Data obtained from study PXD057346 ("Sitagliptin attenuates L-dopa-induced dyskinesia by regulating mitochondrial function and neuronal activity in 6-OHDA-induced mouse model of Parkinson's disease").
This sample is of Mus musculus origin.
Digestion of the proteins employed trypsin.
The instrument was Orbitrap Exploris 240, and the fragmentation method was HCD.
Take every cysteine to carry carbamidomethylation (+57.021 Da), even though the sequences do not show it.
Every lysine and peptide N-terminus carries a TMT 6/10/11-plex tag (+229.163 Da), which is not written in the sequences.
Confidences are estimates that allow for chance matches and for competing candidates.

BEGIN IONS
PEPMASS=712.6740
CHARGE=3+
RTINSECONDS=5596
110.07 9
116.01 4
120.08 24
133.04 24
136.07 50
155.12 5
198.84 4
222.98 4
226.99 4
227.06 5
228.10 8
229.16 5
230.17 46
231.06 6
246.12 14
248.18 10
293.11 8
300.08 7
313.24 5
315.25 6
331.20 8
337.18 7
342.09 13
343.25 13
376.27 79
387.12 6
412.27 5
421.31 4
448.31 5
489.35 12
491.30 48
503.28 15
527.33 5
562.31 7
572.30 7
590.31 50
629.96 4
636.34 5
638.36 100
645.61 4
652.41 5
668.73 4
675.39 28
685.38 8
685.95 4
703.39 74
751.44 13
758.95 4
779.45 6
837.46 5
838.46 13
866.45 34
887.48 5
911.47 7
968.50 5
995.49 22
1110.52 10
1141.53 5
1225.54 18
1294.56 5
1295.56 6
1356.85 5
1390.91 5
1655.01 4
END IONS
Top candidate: LCSLYEN[Deamidated]DCIFDK
Chance of being right: 0.99
PTMs: deamidation on N7 | Intensity explained: 76% | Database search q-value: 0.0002 | Residues whose order the peaks leave open: none
Explained peaks: 376.27: y1+, 491.30: y2+, 638.36: y3+, 751.44: y4+, 911.47: y5+, 1141.53: y7+, 343.25: b1+, 503.28: b2+, 590.31: b3+, 703.39: b4+, 866.45: b5+, 995.49: b6+, 1110.52: b7+, 1225.54: b8+, 572.30: b3-H2O+, 685.38: b4-H2O+, 315.25: a1+, 562.31: a3+, 675.39: a4+, 838.46: a5+, 231.06: int(N[Deamidated]D), 293.11: int(YE), 120.08: F immonium, 133.04: C(cam) immonium, 136.07: Y immonium, 230.17: intact tag